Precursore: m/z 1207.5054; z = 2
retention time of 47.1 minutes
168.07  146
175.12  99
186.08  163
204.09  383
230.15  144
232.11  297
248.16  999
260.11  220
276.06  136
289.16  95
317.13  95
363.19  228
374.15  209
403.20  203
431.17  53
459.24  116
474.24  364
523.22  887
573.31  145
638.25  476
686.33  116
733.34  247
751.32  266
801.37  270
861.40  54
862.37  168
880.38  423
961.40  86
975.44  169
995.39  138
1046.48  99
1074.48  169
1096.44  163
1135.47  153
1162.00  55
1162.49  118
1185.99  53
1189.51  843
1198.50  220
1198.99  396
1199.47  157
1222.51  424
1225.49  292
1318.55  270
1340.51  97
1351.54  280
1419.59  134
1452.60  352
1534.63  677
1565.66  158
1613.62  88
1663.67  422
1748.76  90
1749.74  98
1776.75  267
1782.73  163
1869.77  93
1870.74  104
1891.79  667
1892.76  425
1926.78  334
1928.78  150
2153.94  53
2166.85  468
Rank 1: VC(cam)NGVRDC(cam)LDETDELDC(cam)DTK
Confidence: firm
Competing matches: n/a
PTMs: carbamidomethylation on C2, carbamidomethylation on C8 and carbamidomethylation on C17
Precursor mass error: +5.4 ppm
Intensity explained: 66%
Backbone bonds with an ion: 16 of 19
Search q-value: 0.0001
Order not shown by the fragments: V1-C2, V5-R6, T19-K20
Fragment ions:
230.15	y2-H2O+
232.11	a2+
248.16	y2+
260.11	b2+
276.06	internal DC(cam)
363.19	y3+
374.15	b3+
431.17	b4+
523.22	y4+
638.25	y5+
686.33	b6+
751.32	y6+
801.37	b7+
862.37	y7-H2O+
880.38	y7+
961.40	b8+
995.39	y8+
1046.48	a9+
1074.48	b9+
1096.44	y9+
1189.51	b10+
1198.50	p-H2O++
1198.99	p-NH3++
1225.49	y10+
1318.55	b11+
1340.51	y11+
1419.59	b12+
1534.63	b13+
1613.62	y13+
1663.67	b14+
1748.76	a15+
1776.75	b15+
1891.79	b16+
2166.85	b18+
Apparently also in the isolation window: C(cam)VGGIGSGC(cam)LTESC(cam)NQC(cam)VANNR [z=2] - y1+ 175.12, y2+ 289.16, b3+ 317.13, y3+ 403.20, y4+ 474.24, y5+ 573.31, y6+ 733.34, y7+ 861.40, y8+ 975.44, y9+ 1135.47, y10+ 1222.51, y11+ 1351.54, y12+ 1452.60, y15+ 1782.73, y16+ 1869.77, y17+ 1926.78

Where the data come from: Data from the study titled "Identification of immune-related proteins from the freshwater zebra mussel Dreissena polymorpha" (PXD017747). The analysed material came from Dreissena polymorpha. Protein digestion was performed with trypsin. The data come from Q Exactive HF.